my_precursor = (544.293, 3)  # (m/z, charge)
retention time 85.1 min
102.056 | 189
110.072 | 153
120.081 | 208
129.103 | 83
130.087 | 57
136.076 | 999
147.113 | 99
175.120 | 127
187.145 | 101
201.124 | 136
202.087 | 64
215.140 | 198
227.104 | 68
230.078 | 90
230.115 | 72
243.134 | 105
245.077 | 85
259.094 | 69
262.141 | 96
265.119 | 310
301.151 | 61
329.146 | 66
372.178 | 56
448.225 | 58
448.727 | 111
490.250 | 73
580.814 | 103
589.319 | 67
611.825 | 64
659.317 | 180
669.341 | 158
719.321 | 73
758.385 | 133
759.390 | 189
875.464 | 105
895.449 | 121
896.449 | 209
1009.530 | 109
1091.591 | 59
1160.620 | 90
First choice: IEEVPELPLVVEDK + a sodium ion in place of a proton (+21.982 Da) (site open)
ID confidence: probable, 90%
Other candidates: none
Source protein: Large ribosomal subunit protein uL4 (RPL4, P36578) | Location: 144-157 | Species: Homo sapiens | Precursor neutral mass: 1629.857 Da
Marked peaks:
215.14 a2
102.06 imm E
759.39 y13 2+
243.13 b2
580.81 y10 2+
147.11 y1
262.14 y2
1160.62 y10
129.10 y1-H2O
719.32 b6
490.25 y4
589.32 y5
130.09 y1-NH3
372.18 b3

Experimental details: Origin (species): Homo sapiens. Experimental condition: strain: U-2 OS; material: cells. The proteins were cleaved with trypsin. Mass spectrometer Q Exactive HF, fragmentation HCD.